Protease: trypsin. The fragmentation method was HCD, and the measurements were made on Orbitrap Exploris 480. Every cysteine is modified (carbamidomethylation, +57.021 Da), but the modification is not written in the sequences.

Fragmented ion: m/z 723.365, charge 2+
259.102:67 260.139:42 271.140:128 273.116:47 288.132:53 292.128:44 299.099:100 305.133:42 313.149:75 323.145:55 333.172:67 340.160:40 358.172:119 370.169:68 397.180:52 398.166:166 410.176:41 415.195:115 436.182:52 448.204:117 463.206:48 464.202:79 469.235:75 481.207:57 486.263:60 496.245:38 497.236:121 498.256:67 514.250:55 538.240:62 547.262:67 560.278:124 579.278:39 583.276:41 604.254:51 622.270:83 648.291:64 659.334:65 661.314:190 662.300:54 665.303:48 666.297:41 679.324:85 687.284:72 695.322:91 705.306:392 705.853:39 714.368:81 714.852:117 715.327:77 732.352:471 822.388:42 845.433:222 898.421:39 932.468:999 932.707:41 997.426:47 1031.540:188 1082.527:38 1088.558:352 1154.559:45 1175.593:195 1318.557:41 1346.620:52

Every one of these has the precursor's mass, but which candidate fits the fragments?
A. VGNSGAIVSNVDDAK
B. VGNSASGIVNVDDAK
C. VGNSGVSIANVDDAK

Select C (VGNSGVSIANVDDAK).

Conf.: 99%
Peak identities: 259.10 is internal GNS; 271.14 is b3; 333.17 is y3; 340.16 is b4-H2O; 358.17 is b4; 397.18 is b5-H2O; 398.17 is b5-NH3; 415.20 is b5; 448.20 is y4; 496.25 is b6-H2O; 497.24 is b6-NH3; 583.28 is b7-H2O; 661.31 is y6; 714.37 is b8; 714.85 is parent-NH3++; 715.33 is y7-NH3; 732.35 is y7; 845.43 is y8; 932.47 is y9; 1031.54 is y10; 1088.56 is y11; 1175.59 is y12